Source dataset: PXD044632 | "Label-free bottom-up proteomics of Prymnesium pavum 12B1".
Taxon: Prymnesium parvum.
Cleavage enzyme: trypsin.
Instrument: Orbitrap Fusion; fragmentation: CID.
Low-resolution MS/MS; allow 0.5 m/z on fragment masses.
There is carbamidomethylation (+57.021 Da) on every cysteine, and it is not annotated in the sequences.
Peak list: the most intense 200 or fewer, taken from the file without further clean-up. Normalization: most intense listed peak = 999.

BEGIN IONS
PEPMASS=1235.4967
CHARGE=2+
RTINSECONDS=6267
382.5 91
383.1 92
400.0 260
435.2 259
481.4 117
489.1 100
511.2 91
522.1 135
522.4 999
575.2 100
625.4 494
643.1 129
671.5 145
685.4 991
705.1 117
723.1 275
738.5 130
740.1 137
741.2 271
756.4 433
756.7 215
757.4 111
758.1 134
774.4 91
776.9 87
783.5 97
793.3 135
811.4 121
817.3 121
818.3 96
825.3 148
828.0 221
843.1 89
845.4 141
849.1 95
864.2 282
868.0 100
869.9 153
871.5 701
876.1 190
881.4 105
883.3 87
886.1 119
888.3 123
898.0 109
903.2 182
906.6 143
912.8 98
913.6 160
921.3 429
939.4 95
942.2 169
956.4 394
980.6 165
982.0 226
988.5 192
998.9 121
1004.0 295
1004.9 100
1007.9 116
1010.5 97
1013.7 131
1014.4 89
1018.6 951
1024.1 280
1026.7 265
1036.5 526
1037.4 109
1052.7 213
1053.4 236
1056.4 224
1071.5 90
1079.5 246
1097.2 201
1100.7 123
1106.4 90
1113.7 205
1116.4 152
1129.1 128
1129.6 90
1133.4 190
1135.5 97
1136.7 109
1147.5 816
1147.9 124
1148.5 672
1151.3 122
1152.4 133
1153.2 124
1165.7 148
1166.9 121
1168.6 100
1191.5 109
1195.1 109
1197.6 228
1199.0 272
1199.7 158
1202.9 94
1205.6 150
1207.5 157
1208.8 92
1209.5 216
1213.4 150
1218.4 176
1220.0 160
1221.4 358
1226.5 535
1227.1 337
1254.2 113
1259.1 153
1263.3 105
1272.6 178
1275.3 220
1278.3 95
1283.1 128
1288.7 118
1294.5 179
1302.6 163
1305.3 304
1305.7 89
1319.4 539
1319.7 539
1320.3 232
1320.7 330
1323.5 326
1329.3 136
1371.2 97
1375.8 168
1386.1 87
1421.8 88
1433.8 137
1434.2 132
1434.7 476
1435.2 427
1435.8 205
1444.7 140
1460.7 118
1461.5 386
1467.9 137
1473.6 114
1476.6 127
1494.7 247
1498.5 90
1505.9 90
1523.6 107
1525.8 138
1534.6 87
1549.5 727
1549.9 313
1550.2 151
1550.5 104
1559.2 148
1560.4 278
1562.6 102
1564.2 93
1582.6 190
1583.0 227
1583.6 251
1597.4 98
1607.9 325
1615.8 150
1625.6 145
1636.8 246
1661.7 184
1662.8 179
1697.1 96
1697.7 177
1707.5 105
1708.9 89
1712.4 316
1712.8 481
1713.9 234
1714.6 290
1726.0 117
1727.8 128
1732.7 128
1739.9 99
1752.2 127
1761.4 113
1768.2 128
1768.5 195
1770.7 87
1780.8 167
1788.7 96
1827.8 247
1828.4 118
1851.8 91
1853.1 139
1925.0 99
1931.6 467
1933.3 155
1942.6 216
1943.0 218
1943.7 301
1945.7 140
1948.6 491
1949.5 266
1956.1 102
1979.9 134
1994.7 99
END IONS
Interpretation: QAAEQDDYDDGDEFDAYSFIR
Certainty: 0.99
PTMs: none | Calculated mass: 2468.9881 Da | Backbone bonds with an ion: 14 of 20 | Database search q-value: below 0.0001 | Source protein: FCP1 homology domain-containing protein (AB1Y20_010666, A0AB34IS25) | Order not shown by the fragments: Q1-E4, G11-D12, F19-R21
Peak identities: 435.2 is y3, 522.4 is y4, 685.4 is y5, 756.4 is y6, 871.5 is y7, 1018.6 is y8, 1147.5 is y9, 1319.7 is y11, 1434.7 is y12, 1549.5 is y13, 1712.8 is y14, 1827.8 is y15, 1943.0 is y16, 400.0 is b4, 921.3 is b8, 1036.5 is b9, 1151.3 is b10, 1323.5 is b12, 1714.6 is b15, 1948.6 is b17, 383.1 is b4-NH3, 511.2 is b5-NH3, 625.4 is b6-H2O, 1133.4 is b10-H2O, 1582.6 is b14-NH3, 1226.5 is precursor-H2O++, 1037.4 is b9 13C, 1713.9 is y14 13C, 1949.5 is b17 13C